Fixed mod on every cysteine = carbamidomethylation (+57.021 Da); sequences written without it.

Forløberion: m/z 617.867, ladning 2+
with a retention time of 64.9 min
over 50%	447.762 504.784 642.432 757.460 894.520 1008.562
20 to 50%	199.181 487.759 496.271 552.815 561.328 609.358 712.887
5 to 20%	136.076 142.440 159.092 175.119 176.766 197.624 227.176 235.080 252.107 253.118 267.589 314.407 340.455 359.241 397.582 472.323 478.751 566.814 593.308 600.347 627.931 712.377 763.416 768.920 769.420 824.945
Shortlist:
* IINHDGLIALR	99%
PTMs: none; Calculated monoisotopic mass: 1233.7194 Da; Share of listed intensity explained: 74%; Protein: Bacterial membrane protein YfhO (FEAC_03120, A0A0D8FXK0); Location: 818-828; Organism: Ferrimicrobium acidiphilum; Neutral mass: 1233.719 Da
Interpreted peaks: y9++ = 504.784 | y9 = 1008.562 | y7 = 757.460 | y6 = 642.432 | y8++ = 447.762 | y8 = 894.520 | y10++ = 561.328 | a2 = 199.181 | parent-NH3++ = 609.358 | y9-NH3++ = 496.271 | y10-NH3++ = 552.815 | b5 = 593.308 | y1 = 175.119 | b2 = 227.176 | y4 = 472.323 | y3 = 359.241 | b7 = 763.416

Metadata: The specimen is from Ferrimicrobium acidiphilum DSM 19497. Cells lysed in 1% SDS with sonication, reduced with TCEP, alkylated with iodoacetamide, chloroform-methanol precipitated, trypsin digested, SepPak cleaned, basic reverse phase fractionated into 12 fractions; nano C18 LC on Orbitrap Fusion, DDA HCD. The sample: strain: DSM 19497; material: cells. Enzyme used for proteolysis: trypsin. The peptide ions were fragmented by HCD; the mass spectrometer was Orbitrap Fusion.